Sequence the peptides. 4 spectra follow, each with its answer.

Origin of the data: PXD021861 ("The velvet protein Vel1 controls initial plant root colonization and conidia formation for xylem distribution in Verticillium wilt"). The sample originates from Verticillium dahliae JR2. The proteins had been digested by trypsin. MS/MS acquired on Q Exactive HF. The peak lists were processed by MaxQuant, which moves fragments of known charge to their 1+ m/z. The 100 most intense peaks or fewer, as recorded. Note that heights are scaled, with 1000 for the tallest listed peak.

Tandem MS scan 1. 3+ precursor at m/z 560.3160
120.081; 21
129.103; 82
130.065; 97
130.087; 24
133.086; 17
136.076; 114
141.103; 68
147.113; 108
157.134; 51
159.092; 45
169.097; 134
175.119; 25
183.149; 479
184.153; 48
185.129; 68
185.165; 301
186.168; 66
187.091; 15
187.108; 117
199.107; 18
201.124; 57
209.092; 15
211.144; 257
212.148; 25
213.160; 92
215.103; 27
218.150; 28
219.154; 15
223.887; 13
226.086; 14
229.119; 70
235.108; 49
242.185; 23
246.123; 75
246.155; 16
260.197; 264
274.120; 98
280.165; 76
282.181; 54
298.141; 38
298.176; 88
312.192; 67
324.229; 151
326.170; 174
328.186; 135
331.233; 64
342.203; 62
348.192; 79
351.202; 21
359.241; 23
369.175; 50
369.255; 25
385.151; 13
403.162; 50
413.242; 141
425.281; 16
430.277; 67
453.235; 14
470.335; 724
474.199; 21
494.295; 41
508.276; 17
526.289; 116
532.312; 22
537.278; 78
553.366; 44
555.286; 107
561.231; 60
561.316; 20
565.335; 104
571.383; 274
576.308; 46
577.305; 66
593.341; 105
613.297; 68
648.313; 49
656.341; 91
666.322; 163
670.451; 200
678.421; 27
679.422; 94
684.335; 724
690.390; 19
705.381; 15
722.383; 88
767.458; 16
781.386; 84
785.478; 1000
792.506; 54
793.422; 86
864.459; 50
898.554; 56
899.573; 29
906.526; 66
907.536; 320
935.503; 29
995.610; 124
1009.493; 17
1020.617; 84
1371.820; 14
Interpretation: APISWEPIDVTPILK (high)
Mods: none
Error: -4.8 ppm
Cleavages seen: 11 of 14
Assignments: 129.103 (y1-H2O) | 130.087 (y1-NH3) | 141.103 (a2) | 147.113 (y1) | 159.092 (immonium W) | 169.097 (b2) | 183.149 (int PI-CO) | 184.153 (int PI-CO isotope) | 187.108 (int DV-CO) | 199.107 (int TP) | 201.124 (int IS) | 211.144 (int PI) | 212.148 (int PI isotope) | 215.103 (int DV) | 229.119 (int ID) | 242.185 (y2-H2O) | 246.123 (int SW-CO) | 260.197 (y2) | 274.120 (int SW) | 280.165 (int PIS-H2O) | 282.181 (b3) | 298.176 (int PIS) | 312.192 (int TPI) | 324.229 (int PIL) | 326.170 (int PID) | 328.186 (int IDV) | 351.202 (b4-H2O) | 385.151 (int SWE-H2O) | 403.162 (int SWE) | 470.335 (y4) | 526.289 (int PIDVT) | 537.278 (b5-H2O) | 553.366 (y5-H2O) | 555.286 (b5) | 571.383 (y5) | 613.297 (int PISWE) | 656.341 (a6) | 666.322 (b6-H2O) | 670.451 (y6) | 684.335 (b6) | 690.390 (y12-H2O^2) | 767.458 (y7-H2O) | 781.386 (b7) | 785.478 (y7) | 898.554 (y8) | 995.610 (y9) | 1009.493 (b9)

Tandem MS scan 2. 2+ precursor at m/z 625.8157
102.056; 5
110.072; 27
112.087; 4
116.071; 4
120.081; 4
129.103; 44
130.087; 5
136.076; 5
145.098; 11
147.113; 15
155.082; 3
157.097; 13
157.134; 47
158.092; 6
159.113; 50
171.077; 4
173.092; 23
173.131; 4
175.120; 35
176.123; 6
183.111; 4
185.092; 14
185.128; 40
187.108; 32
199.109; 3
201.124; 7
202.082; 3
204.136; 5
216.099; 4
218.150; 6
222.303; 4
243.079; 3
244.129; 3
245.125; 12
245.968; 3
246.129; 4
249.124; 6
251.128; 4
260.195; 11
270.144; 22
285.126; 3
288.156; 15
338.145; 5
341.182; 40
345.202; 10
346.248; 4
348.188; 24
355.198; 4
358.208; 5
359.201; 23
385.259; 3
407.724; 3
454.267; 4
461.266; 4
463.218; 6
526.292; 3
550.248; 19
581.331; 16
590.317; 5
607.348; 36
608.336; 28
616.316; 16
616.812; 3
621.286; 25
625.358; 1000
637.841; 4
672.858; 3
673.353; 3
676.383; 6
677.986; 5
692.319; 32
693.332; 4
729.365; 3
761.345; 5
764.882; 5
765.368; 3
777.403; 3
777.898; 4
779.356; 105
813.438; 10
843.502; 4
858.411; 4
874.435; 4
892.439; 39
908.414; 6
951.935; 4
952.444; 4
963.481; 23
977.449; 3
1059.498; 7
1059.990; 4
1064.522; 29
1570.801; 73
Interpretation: SVTALSAASDGSGK (high)
Mods: none
Error: +1.5 ppm
Cleavages seen: 11 of 13
Assignments: 129.103 (y1-H2O) | 130.087 (y1-NH3) | 145.098 (int TA-CO) | 147.113 (y1) | 155.082 (int TA-H2O) | 157.134 (int AL-CO) | 159.113 (a2) | 173.092 (int TA) | 173.131 (int VT-CO) | 185.128 (int AL) | 187.108 (b2) | 201.124 (int VT) | 202.082 (int GSG) | 204.136 (y2) | 270.144 (b3-H2O) | 288.156 (b3) | 341.182 (b4-H2O) | 348.188 (y4) | 454.267 (b5-H2O) | 463.218 (y5) | 550.248 (y6) | 621.286 (y7) | 692.319 (y8) | 761.345 (y9-H2O) | 779.356 (y9) | 874.435 (y10-H2O) | 892.439 (y10) | 963.481 (y11) | 1064.522 (y12)

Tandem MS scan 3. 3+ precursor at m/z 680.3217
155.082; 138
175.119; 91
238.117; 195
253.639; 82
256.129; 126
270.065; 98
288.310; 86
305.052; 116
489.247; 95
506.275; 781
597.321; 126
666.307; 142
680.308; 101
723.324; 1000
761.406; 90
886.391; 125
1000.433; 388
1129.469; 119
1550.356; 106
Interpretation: EAPASIVELENYGC[Carbamidomethyl]PFSR (fairly high)
Mods: carbamidomethylation on C14
Error: -1.6 ppm
Cleavages seen: 7 of 17
Assignments: 175.119 (y1) | 238.117 (int PAS-H2O) | 253.639 (y4^2) | 256.129 (int PAS) | 489.247 (y4-NH3) | 506.275 (y4) | 597.321 (int PASIVE) | 666.307 (y5) | 723.324 (y6) | 886.391 (y7) | 1000.433 (y8) | 1129.469 (y9)

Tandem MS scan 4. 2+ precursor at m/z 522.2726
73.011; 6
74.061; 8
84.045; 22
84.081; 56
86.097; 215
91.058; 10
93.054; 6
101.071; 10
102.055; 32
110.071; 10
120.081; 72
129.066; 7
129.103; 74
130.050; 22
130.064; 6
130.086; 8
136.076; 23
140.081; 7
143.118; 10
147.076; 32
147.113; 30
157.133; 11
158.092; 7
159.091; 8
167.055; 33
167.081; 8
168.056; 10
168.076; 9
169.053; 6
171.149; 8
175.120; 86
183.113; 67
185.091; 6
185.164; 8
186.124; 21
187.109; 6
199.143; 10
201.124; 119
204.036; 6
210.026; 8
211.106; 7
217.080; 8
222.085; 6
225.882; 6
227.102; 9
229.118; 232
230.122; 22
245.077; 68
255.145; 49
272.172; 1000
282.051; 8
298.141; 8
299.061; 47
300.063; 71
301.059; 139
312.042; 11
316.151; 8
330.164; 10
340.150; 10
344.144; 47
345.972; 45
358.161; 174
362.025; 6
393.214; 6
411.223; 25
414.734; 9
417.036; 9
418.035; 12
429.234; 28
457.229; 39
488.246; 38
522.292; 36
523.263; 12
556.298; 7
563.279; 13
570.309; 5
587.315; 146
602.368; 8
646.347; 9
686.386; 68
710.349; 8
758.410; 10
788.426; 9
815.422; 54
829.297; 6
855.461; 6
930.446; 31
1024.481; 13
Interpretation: LDEVVTDPR (high)
Mods: none
Error: +1.1 ppm
Cleavages seen: 7 of 8
Assignments: 74.061 (immonium T) | 84.045 (immonium E-H2O) | 86.097 (immonium L/I) | 102.055 (immonium E) | 158.092 (y1-NH3) | 171.149 (int VV-CO) | 175.120 (y1) | 199.143 (int VV) | 201.124 (a2) | 211.106 (b2-H2O) | 217.080 (int TD) | 229.118 (b2) | 230.122 (b2 isotope) | 245.077 (int DE) | 255.145 (y2-NH3) | 272.172 (y2) | 298.141 (int VTD-H2O) | 316.151 (int VTD) | 330.164 (a3) | 340.150 (b3-H2O) | 344.144 (int DEV) | 358.161 (b3) | 429.234 (a4) | 457.229 (b4) | 488.246 (y4) | 556.298 (b5) | 587.315 (y5) | 686.386 (y6) | 815.422 (y7) | 930.446 (y8)